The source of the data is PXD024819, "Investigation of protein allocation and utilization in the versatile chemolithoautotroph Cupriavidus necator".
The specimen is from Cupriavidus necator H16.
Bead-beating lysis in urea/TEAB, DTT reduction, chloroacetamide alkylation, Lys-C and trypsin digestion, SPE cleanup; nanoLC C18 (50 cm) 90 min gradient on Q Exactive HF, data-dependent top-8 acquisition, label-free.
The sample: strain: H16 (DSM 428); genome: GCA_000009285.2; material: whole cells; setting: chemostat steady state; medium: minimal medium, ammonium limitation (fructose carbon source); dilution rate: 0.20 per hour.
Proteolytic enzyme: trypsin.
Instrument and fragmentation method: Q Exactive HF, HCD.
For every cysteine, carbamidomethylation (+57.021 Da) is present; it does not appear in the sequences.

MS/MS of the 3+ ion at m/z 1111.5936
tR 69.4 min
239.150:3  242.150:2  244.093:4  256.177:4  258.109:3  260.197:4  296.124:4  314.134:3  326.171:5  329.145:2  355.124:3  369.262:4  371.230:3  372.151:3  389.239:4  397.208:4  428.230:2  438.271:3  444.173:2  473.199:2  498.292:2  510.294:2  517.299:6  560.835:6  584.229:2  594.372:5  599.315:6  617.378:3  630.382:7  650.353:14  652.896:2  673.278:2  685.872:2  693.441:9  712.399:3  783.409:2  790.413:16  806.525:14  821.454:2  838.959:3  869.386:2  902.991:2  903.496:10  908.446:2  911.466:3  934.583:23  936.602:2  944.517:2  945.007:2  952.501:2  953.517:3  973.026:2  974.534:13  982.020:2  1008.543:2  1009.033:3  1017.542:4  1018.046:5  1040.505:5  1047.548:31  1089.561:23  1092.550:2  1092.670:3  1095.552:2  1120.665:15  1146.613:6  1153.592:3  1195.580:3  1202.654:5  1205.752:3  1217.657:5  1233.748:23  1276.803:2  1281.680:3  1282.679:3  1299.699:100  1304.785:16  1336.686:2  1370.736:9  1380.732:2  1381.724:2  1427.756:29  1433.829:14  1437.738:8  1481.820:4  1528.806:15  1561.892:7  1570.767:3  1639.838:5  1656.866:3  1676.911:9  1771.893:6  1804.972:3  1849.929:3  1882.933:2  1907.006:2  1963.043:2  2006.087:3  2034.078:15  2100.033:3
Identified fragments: 1299.70 (y11), 1427.76 (y13), 1089.56 (y9), 934.58 (b8), 1233.75 (b10), 790.41 (y6), 1304.79 (b11), 1528.81 (y14), 2034.08 (b18), 1120.67 (b9), 1433.83 (b12), 650.35 (y11 2+), 806.53 (b7), 974.53 (y8), 903.50 (y7), 1370.74 (y12), 1676.91 (b14), 693.44 (b6), 1561.89 (b13), 630.38 (y5), 1771.89 (y16), 560.84 (b9 2+), 517.30 (y4), 594.37 (b5), 1202.65 (y10), 1018.05 (b18 2+ iso1), 1639.84 (y15-NH3), 326.17 (PID internal), 369.26 (b3), 244.09 (QD internal), 397.21 (APID internal), 260.20 (y2), 389.24 (y3), 256.18 (b2), 1017.54 (b18 2+), 1205.75 (a10), 1656.87 (y15), 953.52 (b16 2+), 617.38 (b10 2+), 2100.03 (y19), 1804.97 (b15), 239.15 (b2-NH3), 1092.67 (a9), 1009.03 (b18-NH3 2+), 2006.09 (a18), 1282.68 (y11-NH3), 258.11 (EQ internal), 438.27 (LPQV internal), 372.15 (QDQ internal), 1281.68 (y11-H2O), 838.96 (b14 2+), 371.23 (y3-H2O), 652.90 (b11 2+), 510.29 (PIDAL internal), 329.15 (AEQ internal), 473.20 (QDQT internal), 1963.04 (b17), 973.03 (b17-H2O 2+), 428.23 (LQW internal), 902.99 (b15 2+), 444.17 (AEQD internal), 685.87 (y12 2+), 982.02 (b17 2+), 242.15 (LQ internal), 1008.54 (b18-H2O 2+), 1882.93 (y17-NH3), 944.52 (b16-H2O 2+), 945.01 (b16-NH3 2+)
Best hit: VRLPQVLQWLAEQDQTGAPIDALCLQELK (prob. 99%)
Mods: only the fixed ones | Calculated monoisotopic mass: 3331.7598 Da | Precursor mass error: -0.3 ppm | Explained intensity: 81% | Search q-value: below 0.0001 | Observed mass: 3331.759 Da | Residues whose order the peaks leave open: V1-R2, P4-Q5, L28-K29